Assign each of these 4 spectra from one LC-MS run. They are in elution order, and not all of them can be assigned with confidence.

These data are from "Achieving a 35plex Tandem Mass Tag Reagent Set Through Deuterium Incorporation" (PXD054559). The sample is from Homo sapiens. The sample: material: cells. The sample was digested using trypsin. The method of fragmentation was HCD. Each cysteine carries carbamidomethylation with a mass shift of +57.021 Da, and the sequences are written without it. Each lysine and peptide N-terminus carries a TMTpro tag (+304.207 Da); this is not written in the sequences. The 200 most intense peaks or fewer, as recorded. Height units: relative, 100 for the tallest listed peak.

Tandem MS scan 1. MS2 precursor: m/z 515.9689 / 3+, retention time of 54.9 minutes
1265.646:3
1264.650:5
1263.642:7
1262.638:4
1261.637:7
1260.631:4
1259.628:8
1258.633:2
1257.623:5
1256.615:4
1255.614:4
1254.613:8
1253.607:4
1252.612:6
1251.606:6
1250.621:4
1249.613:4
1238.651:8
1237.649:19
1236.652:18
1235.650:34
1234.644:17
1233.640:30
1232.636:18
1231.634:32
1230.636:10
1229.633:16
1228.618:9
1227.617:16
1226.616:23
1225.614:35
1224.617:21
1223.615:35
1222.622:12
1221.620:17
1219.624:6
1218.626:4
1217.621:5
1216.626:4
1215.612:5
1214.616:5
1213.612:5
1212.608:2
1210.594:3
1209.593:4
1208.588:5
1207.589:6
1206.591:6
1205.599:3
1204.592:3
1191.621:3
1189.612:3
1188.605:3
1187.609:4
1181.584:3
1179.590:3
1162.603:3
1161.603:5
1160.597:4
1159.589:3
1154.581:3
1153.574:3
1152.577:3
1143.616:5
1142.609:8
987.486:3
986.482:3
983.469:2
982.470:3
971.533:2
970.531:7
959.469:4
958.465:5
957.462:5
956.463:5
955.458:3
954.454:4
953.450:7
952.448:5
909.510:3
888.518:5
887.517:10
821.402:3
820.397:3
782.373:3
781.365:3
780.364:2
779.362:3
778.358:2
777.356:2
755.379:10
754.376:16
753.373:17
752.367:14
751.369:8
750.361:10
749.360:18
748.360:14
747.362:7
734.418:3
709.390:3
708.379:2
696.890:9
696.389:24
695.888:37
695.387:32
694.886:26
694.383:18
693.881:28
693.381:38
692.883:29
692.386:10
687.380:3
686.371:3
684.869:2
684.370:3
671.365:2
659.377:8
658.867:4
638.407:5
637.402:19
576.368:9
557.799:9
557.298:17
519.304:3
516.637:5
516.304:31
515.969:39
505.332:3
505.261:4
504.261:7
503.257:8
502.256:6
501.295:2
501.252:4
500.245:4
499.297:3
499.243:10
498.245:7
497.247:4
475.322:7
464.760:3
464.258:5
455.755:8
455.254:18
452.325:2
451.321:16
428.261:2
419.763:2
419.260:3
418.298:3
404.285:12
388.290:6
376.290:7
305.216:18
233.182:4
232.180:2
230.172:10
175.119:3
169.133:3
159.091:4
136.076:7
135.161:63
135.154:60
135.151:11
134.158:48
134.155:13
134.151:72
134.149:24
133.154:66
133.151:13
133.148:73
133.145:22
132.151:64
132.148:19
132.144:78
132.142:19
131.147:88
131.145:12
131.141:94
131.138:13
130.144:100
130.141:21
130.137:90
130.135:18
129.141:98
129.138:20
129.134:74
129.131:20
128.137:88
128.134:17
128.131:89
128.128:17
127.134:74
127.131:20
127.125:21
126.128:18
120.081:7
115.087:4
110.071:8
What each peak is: 451.321 y1 +K; 637.402 y2 +W; 970.531 y5 +PVD[Cation:Na]; 1142.609 y7 +AT; 404.285 b1 +V; 475.322 b2 +A; 576.368 b3 +T; 909.510 b6 +PVD[Cation:Na]; 376.290 a1; 515.969 precursor(3+); 159.091 Imm-W; 305.216 cleaved tag; 126.128 tag reporter; 127.125 tag reporter; 127.131 tag reporter; 127.134 tag reporter; 128.128 tag reporter; 128.131 tag reporter; 128.134 tag reporter; 128.137 tag reporter; 129.131 tag reporter; 129.134 tag reporter; 129.138 tag reporter; 129.141 tag reporter; 130.135 tag reporter; 130.137 tag reporter; 130.141 tag reporter; 130.144 tag reporter; 131.138 tag reporter; 131.141 tag reporter; 131.145 tag reporter; 131.147 tag reporter; 132.142 tag reporter; 132.144 tag reporter; 132.148 tag reporter; 132.151 tag reporter; 133.145 tag reporter; 133.148 tag reporter; 133.151 tag reporter; 133.154 tag reporter; 134.149 tag reporter; 134.151 tag reporter; 134.155 tag reporter; 134.158 tag reporter; 135.151 tag reporter; 135.154 tag reporter; 135.161 tag reporter; 452.325 y1+i; 516.304 precursor(3+)+i; 516.637 precursor(3+)+2i; 638.407 y2+i; 971.533 y5+i; 1143.616 y7+i
Possible peptides:
1. VATPVDWK, carrying a sodium ion in place of a proton (+21.982 Da) at an undetermined site (40%)
2. other (60%)

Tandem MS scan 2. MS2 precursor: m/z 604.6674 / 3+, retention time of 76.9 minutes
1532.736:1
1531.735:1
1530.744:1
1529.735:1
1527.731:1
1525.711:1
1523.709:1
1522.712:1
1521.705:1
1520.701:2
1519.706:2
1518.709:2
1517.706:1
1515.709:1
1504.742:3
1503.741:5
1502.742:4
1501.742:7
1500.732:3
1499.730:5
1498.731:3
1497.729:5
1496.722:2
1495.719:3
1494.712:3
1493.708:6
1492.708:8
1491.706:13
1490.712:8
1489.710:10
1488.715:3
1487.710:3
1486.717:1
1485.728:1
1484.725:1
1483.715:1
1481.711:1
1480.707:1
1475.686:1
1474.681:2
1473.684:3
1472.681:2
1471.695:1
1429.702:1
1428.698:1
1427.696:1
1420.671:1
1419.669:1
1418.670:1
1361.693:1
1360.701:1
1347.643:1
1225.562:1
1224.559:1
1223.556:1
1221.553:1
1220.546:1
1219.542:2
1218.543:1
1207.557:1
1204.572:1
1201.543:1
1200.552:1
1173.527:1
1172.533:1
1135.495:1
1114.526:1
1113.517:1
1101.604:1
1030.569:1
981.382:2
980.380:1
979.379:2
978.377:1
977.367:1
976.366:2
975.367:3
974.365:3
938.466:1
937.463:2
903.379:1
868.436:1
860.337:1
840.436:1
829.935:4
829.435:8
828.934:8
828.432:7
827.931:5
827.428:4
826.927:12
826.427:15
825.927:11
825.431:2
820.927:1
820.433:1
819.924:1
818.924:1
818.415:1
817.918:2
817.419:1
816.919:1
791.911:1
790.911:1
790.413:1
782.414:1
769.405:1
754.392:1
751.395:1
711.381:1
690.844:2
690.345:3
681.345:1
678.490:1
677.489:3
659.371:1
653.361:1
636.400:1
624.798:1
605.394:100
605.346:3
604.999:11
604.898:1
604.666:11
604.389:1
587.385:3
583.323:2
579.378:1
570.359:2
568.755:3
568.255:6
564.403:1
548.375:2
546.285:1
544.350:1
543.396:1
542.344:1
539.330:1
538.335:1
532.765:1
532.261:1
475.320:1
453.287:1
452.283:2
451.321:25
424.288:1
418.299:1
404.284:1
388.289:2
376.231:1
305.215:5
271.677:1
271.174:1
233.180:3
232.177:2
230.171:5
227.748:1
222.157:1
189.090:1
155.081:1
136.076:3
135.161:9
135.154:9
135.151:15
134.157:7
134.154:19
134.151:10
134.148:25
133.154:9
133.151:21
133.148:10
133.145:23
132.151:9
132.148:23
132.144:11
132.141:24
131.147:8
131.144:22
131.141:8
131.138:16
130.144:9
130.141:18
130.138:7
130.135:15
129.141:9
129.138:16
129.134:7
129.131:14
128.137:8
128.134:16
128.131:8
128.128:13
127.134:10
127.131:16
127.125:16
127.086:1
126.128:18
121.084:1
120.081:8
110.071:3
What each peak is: 451.321 y1 +K; 564.403 y2 +L; 677.489 y3 +L; 1030.569 y6 +SE[Cation:Na]D; 1101.604 y7 +A; 1360.701 y9 +MQ; 452.283 b1 +F; 583.323 b2 +M; 711.381 b3 +Q; 782.414 b4 +A; 1135.495 b7 +SE[Cation:Na]D; 424.288 a1; 604.666 precursor(3+); 120.081 Imm-F; 305.215 cleaved tag; 126.128 tag reporter; 127.125 tag reporter; 127.131 tag reporter; 127.134 tag reporter; 128.128 tag reporter; 128.131 tag reporter; 128.134 tag reporter; 128.137 tag reporter; 129.131 tag reporter; 129.134 tag reporter; 129.138 tag reporter; 129.141 tag reporter; 130.135 tag reporter; 130.138 tag reporter; 130.141 tag reporter; 130.144 tag reporter; 131.138 tag reporter; 131.141 tag reporter; 131.144 tag reporter; 131.147 tag reporter; 132.141 tag reporter; 132.144 tag reporter; 132.148 tag reporter; 132.151 tag reporter; 133.145 tag reporter; 133.148 tag reporter; 133.151 tag reporter; 133.154 tag reporter; 134.148 tag reporter; 134.151 tag reporter; 134.154 tag reporter; 134.157 tag reporter; 135.151 tag reporter; 135.154 tag reporter; 135.161 tag reporter; 121.084 Imm-F+i; 453.287 b1+i; 604.999 precursor(3+)+i; 678.490 y3+i; 1361.693 y9+i
Possible peptides:
1. FMQASEDLLK, carrying a sodium ion in place of a proton (+21.982 Da) at an undetermined site (90%)

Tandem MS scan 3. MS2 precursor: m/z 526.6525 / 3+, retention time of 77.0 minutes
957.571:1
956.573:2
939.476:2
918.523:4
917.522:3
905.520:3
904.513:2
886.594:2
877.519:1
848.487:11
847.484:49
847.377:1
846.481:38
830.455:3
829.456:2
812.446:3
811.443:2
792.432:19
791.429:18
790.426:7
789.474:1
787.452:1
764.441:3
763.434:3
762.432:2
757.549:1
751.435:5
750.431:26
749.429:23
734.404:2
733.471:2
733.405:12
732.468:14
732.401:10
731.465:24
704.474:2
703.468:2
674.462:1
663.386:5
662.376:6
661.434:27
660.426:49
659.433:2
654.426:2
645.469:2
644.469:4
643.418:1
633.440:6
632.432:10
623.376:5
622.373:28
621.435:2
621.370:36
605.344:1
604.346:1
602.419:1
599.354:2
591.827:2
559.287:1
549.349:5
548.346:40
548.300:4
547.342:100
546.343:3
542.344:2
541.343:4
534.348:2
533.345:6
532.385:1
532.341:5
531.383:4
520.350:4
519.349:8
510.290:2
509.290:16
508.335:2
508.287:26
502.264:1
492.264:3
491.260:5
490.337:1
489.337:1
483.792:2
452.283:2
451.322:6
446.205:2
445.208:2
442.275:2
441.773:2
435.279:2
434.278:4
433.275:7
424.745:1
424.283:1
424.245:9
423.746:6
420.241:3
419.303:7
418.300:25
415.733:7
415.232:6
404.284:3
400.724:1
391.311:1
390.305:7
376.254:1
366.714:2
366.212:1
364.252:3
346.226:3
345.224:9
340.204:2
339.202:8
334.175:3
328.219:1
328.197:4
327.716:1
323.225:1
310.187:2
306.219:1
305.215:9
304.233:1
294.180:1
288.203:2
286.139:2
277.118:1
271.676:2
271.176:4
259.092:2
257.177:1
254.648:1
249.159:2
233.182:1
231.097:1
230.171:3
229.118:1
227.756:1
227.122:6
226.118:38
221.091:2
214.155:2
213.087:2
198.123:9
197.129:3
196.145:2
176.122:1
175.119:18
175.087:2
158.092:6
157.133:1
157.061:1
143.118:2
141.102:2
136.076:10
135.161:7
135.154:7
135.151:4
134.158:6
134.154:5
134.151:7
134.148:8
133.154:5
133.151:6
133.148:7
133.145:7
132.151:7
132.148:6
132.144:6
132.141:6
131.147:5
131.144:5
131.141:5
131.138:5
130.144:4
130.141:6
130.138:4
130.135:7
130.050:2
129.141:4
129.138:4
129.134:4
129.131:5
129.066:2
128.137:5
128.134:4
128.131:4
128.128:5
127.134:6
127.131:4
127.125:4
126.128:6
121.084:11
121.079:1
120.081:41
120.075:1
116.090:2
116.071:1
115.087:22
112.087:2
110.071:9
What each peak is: 175.119 y1 +R; 288.203 y2 +L; 345.224 y3 +G; 508.287 y4 +Y; 254.648 y4(2+); 621.370 y5 +I; 749.429 y6 +Q; 846.481 y7 +P; 423.746 y7(2+); 917.522 y8 +A; 418.300 b1 +L; 547.342 b2 +E; 660.426 b3 +I; 731.465 b4 +A; 956.573 b6 +PQ; 158.092 y1-NH3; 271.176 y2-NH3; 328.197 y3-NH3; 491.260 y4-NH3; 604.346 y5-NH3; 732.401 y6-NH3; 829.456 y7-NH3; 415.232 y7-NH3(2+); 390.305 a1; 519.349 a2; 632.432 a3; 703.468 a4; 198.123 int. PQ-CO; 221.091 int. YG; 226.118 int. PQ; 334.175 int. IYG; 339.202 int. PQI; 502.264 int. PQIY; 559.287 int. PQIYG; 112.087 Imm-R-NH3; 136.076 Imm-Y; 305.215 cleaved tag; 126.128 tag reporter; 127.125 tag reporter; 127.131 tag reporter; 127.134 tag reporter; 128.128 tag reporter; 128.131 tag reporter; 128.134 tag reporter; 128.137 tag reporter; 129.131 tag reporter; 129.134 tag reporter; 129.138 tag reporter; 129.141 tag reporter; 130.135 tag reporter; 130.138 tag reporter; 130.141 tag reporter; 130.144 tag reporter; 131.138 tag reporter; 131.141 tag reporter; 131.144 tag reporter; 131.147 tag reporter; 132.141 tag reporter; 132.144 tag reporter; 132.148 tag reporter; 132.151 tag reporter; 133.145 tag reporter; 133.148 tag reporter; 133.151 tag reporter; 133.154 tag reporter; 134.148 tag reporter; 134.151 tag reporter; 134.154 tag reporter; 134.158 tag reporter; 135.151 tag reporter; 135.154 tag reporter; 135.161 tag reporter; 176.122 y1+i; 227.122 int. PQ+i; 306.219 cleaved tag+i; 340.204 int. PQI+i; 346.226 y3+i; 391.311 a1+i; 415.733 y7-NH3(2+)+i; 419.303 b1+i; 424.245 y7(2+)+i; 424.745 y7(2+)+2i; 492.264 y4-NH3+i; 509.290 y4+i; 510.290 y4+2i; 520.350 a2+i; 548.346 b2+i; 549.349 b2+2i; 605.344 y5-NH3+i; 622.373 y5+i; 623.376 y5+2i; 633.440 a3+i; 661.434 b3+i; 704.474 a4+i; 732.468 b4+i; 733.405 y6-NH3+i; 733.471 b4+2i; 734.404 y6-NH3+2i; 750.431 y6+i; 751.435 y6+2i; 830.455 y7-NH3+i; 847.484 y7+i; 848.487 y7+2i; 918.523 y8+i; 957.571 b6+i
Possible peptides:
1. LEIAPQIYGLR at M+1 (99%)

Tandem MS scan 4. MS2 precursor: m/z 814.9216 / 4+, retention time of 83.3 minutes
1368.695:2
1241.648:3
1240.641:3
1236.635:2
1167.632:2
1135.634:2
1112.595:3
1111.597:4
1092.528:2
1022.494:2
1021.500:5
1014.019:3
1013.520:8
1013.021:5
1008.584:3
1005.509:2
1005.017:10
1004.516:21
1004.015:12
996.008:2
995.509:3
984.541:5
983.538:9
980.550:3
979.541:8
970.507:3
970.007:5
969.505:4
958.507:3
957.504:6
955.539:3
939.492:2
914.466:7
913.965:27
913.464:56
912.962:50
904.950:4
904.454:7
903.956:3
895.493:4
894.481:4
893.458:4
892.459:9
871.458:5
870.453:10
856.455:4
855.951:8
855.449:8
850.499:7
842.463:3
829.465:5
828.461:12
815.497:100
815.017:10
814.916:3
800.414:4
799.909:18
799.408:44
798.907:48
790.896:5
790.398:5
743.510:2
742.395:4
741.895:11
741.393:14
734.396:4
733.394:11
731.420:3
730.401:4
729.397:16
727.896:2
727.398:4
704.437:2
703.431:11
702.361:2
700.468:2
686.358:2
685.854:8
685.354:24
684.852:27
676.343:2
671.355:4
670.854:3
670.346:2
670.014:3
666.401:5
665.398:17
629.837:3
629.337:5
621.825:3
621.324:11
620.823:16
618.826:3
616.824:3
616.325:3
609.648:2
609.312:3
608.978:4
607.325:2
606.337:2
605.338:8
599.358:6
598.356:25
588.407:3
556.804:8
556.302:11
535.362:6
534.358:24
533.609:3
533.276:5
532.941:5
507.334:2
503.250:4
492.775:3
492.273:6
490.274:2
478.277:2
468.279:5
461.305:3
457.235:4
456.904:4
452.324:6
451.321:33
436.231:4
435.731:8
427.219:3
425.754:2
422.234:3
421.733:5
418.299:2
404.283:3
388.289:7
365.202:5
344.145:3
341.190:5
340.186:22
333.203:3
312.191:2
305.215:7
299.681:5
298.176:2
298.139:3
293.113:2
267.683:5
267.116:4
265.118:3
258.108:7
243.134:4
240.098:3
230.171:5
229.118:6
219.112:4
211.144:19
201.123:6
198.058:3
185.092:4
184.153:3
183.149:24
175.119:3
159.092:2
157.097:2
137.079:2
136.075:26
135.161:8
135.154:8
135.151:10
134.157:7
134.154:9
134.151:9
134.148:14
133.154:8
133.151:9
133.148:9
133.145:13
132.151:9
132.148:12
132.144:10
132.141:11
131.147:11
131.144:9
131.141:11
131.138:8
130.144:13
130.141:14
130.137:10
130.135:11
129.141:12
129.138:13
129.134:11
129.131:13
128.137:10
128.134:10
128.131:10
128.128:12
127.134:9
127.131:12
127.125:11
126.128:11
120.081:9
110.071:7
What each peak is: 451.321 y1 +K; 598.356 y2 +M[Oxidation]; 299.681 y2(2+); 729.397 y3 +M; 365.202 y3(2+); 892.459 y4 +Y; 1021.500 y5 +E; 616.325 y7(2+) +PL; 468.279 b1 +Y; 605.338 b2 +H; 733.394 b3 +Q; 870.453 b4 +H; 435.731 b4(2+); 983.538 b5 +L; 492.273 b5(2+); 1111.597 b6 +Q; 556.302 b6(2+); 1240.641 b7 +E; 620.823 b7(2+); 1368.695 b8 +Q; 684.852 b8(2+); 456.904 b8(3+); 741.393 b9(2+) +L; 798.907 b10(2+) +D; 532.941 b10(3+); 855.449 b11(2+) +L; 912.962 b12(2+) +D; 608.978 b12(3+); 969.505 b13(2+) +L; 1013.021 b14(2+) +S; 534.358 y2-CH4SO; 267.683 y2-CH4SO(2+); 665.398 y3-CH4SO; 333.203 y3-CH4SO(2+); 828.461 y4-CH4SO; 957.504 y5-CH4SO; 427.219 b4-NH3(2+); 676.343 b8-NH3(2+); 790.398 b10-NH3(2+); 903.956 b12-H2O(2+); 904.454 b12-NH3(2+); 1004.015 b14-H2O(2+); 1004.516 b14-NH3(2+); 842.463 a4; 955.539 a5; 157.097 int. SP-CO; 183.149 int. PL-CO; 185.092 int. SP; 201.123 int. LS; 211.144 int. PL; 229.118 int. LD; 240.098 int. QE-H2O; 243.134 int. LE; 258.108 int. QE; 265.118 int. EY-CO; 293.113 int. EY; 298.176 int. LSP; 340.186 int. PLE; 344.145 int. DLD; 503.250 int. PLEY; 110.071 Imm-H; 136.075 Imm-Y; 305.215 cleaved tag; 126.128 tag reporter; 127.125 tag reporter; 127.131 tag reporter; 127.134 tag reporter; 128.128 tag reporter; 128.131 tag reporter; 128.134 tag reporter; 128.137 tag reporter; 129.131 tag reporter; 129.134 tag reporter; 129.138 tag reporter; 129.141 tag reporter; 130.135 tag reporter; 130.137 tag reporter; 130.141 tag reporter; 130.144 tag reporter; 131.138 tag reporter; 131.141 tag reporter; 131.144 tag reporter; 131.147 tag reporter; 132.141 tag reporter; 132.144 tag reporter; 132.148 tag reporter; 132.151 tag reporter; 133.145 tag reporter; 133.148 tag reporter; 133.151 tag reporter; 133.154 tag reporter; 134.148 tag reporter; 134.151 tag reporter; 134.154 tag reporter; 134.157 tag reporter; 135.151 tag reporter; 135.154 tag reporter; 135.161 tag reporter; 137.079 Imm-Y+i; 184.153 int. PL-CO+i; 341.190 int. PLE+i; 436.231 b4(2+)+i; 452.324 y1+i; 457.235 b8(3+)+i; 492.775 b5(2+)+i; 533.276 b10(3+)+i; 533.609 b10(3+)+2i; 535.362 y2-CH4SO+i; 556.804 b6(2+)+i; 599.358 y2+i; 606.337 b2+i; 609.312 b12(3+)+i; 609.648 b12(3+)+2i; 616.824 y7(2+)+i; 621.324 b7(2+)+i; 621.825 b7(2+)+2i; 666.401 y3-CH4SO+i; 685.354 b8(2+)+i; 685.854 b8(2+)+2i; 686.358 b8(2+)+3i; 730.401 y3+i; 734.396 b3+i; 741.895 b9(2+)+i; 742.395 b9(2+)+2i; 790.896 b10-NH3(2+)+i; 799.408 b10(2+)+i; 799.909 b10(2+)+2i; 800.414 b10(2+)+3i; 829.465 y4-CH4SO+i; 855.951 b11(2+)+i; 856.455 b11(2+)+2i; 871.458 b4+i; 893.458 y4+i; 904.950 b12-NH3(2+)+i; 913.464 b12(2+)+i; 913.965 b12(2+)+2i; 914.466 b12(2+)+3i; 958.507 y5-CH4SO+i; 970.007 b13(2+)+i; 970.507 b13(2+)+2i; 984.541 b5+i; 1005.017 b14-NH3(2+)+i; 1013.520 b14(2+)+i; 1014.019 b14(2+)+2i; 1022.494 y5+i; 1112.595 b6+i; 1241.648 b7+i
Possible peptides:
1. YHQHLQEQLDLDLSPLEYMM[Oxidation]K at M+1 (98%)